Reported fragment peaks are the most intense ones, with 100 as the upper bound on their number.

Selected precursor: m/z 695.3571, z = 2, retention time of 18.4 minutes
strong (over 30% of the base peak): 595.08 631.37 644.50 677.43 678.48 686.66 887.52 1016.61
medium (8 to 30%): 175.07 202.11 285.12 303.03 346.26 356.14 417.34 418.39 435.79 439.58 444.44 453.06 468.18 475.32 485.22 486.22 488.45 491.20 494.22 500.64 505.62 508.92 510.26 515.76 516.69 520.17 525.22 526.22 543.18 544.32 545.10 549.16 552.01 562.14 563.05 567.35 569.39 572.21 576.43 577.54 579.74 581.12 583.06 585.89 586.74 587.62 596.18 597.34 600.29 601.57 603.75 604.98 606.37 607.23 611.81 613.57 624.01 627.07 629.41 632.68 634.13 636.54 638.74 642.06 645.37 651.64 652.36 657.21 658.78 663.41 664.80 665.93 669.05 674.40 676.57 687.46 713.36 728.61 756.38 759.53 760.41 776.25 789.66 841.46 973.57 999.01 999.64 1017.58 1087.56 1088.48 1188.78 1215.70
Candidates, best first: {"SNTAEQDKVNKR": 0.99}
Monoisotopic mass: 1388.7008 Da; Precursor mass error: -0.8 ppm; Bond coverage: 7 of 11; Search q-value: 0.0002; Neutral mass: 1388.700 Da
Fragment matches:
175.07: y1+
417.34: y3+
644.50: y5+
759.53: y6+
887.52: y7+
444.44: y7++
1016.61: y8+
1188.78: y10+
595.08: y10++
202.11: b2+
631.37: b6+
973.57: b9+
1215.70: b11+
285.12: b3-H2O+
356.14: b4-H2O+
485.22: b5-H2O+
346.26: a4+
544.32: y9++ or b10++
1087.56: b10+ or y9+
686.66: precursor-H2O++
645.37: y5+ isotope
760.41: y6+ isotope
1017.58: y8+ isotope

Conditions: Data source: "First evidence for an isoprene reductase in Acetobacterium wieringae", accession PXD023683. Recorded for this sample: organism: enrichment culture (Acetobacterium wieringae and Comamonas sp.); material: cells; medium: H2/bicarbonate minimal medium; treatment: no isoprene; time: 10 days. Digested with trypsin. The instrument in this experiment was Orbitrap Fusion Lumos; ions were fragmented by HCD. Fragment tolerance: 0.5 m/z.